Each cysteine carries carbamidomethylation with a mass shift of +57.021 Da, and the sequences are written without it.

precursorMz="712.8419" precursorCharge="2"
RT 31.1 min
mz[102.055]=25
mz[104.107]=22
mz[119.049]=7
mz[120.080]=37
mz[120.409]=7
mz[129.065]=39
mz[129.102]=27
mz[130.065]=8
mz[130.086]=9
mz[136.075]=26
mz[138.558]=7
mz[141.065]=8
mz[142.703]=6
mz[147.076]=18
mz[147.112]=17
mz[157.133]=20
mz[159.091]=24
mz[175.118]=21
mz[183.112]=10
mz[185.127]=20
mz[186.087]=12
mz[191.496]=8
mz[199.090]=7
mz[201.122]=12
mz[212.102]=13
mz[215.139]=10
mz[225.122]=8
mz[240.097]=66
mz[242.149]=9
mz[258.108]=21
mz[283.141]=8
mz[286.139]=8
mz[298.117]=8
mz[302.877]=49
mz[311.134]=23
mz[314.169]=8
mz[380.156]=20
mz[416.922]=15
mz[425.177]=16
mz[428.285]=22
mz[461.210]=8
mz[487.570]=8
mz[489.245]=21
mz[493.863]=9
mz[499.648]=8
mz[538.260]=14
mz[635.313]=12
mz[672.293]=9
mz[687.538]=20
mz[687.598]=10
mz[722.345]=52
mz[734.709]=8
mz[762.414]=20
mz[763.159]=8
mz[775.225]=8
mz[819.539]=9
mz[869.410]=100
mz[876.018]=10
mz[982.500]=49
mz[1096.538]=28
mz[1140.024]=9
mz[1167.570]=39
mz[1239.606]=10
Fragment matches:
y(1)	175.118
y(4)	635.313
y(5)	722.345
y(6)	869.410
y(7)	982.500
y(8)	1096.538
y(9)	1167.570
b(2)	258.108
y(3)-NH3	489.245
b(2)-H2O	240.097
b(3)-H2O	311.134
b(4)-H2O	425.177
b(5)-H2O	538.260
a(1)	102.055
internal AN	186.087
immonium F	120.080
immonium W	159.091
What it could be:
1. EQANLFSEW[+31.9898]LR [0.85]
Modified residues: dioxidation on W9 | Calculated monoisotopic mass: 1423.6732 Da | Error: -2.8 ppm | Backbone bonds with an ion: 7 of 10 | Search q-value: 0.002 | Taxon: Mus musculus | Residues whose order the peaks leave open: E1-Q2, E8-L10

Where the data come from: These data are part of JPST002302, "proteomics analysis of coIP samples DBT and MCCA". Organism: Mus musculus. Recorded for this sample: genotype: wild type; treatment: anti-MCCA antibody pull-down. enzyme=trypsin. The instrument was Q Exactive, and the fragmentation method was HCD.